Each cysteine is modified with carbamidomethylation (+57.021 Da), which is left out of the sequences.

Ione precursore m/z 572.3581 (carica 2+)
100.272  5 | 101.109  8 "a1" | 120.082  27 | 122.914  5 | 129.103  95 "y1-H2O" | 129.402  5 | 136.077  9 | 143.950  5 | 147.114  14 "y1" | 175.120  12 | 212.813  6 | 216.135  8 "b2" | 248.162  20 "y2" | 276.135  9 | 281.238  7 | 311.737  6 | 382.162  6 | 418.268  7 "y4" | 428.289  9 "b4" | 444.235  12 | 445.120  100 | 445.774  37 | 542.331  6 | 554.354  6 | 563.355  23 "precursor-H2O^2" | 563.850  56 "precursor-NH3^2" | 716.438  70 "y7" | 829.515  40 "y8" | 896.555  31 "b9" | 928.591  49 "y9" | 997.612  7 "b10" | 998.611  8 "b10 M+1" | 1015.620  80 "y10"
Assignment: KSVLGQLGITK
Reliability: confident, 99%
Formula: C51H94N14O15
Error: -0.6 ppm
Cleavages seen: 7 of 10
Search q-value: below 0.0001
Protein match: Alpha-1-antitrypsin (SERPINA1, P01009)
Protein positions: 324-334
Taxon: Homo sapiens
Specificity: one end was not made by the enzyme
Order not fixed by the main ion series: G5-L7, G8-I9

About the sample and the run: The sample is from Homo sapiens. Recorded for this sample: material: tracheal aspirate; clinical group: intubated premature infant with lung injury. Digestion enzyme: trypsin. Tandem mass spectra were obtained on Q Exactive by means of HCD fragmentation.